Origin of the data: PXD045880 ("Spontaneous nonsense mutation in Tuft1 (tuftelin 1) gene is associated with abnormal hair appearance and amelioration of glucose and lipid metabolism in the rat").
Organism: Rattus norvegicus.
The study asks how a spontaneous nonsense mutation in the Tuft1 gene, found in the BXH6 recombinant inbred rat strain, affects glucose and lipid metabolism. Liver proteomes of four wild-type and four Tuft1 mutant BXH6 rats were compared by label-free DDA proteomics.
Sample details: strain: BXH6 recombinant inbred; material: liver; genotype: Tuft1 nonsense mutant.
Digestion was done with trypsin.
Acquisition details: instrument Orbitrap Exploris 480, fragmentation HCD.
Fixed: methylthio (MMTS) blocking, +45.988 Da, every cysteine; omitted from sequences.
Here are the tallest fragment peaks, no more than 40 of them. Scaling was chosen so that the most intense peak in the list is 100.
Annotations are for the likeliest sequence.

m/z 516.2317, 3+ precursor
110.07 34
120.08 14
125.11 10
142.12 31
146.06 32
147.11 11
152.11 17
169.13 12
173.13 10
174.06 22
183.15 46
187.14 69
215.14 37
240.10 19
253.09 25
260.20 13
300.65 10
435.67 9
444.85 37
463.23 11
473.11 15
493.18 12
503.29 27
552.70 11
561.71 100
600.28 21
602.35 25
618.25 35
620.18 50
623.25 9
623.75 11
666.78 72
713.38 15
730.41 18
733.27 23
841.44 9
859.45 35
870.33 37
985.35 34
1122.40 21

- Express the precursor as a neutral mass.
  1545.673 Da, found by subtracting 1.00728 from the m/z and multiplying the difference by 3.

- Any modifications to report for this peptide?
  Nope.

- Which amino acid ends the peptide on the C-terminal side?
  Arginine, R.

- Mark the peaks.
  110.07 is imm. H; 120.08 is imm. F; 187.14 is a2; 215.14 is b2; 253.09 is int. HD; 435.67 is y6++; 444.85 is y10+++; 463.23 is int. PIHD; 473.11 is y3; 493.18 is y7++; 552.70 is y8-H2O++; 561.71 is y8++; 618.25 is y9++; 620.18 is y4; 666.78 is y10++; 733.27 is y5; 870.33 is y6; 985.35 is y7; 1122.40 is y8

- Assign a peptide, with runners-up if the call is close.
  LTPIHDHIFCCR
P(correct): 99%
Other possibilities: nothing close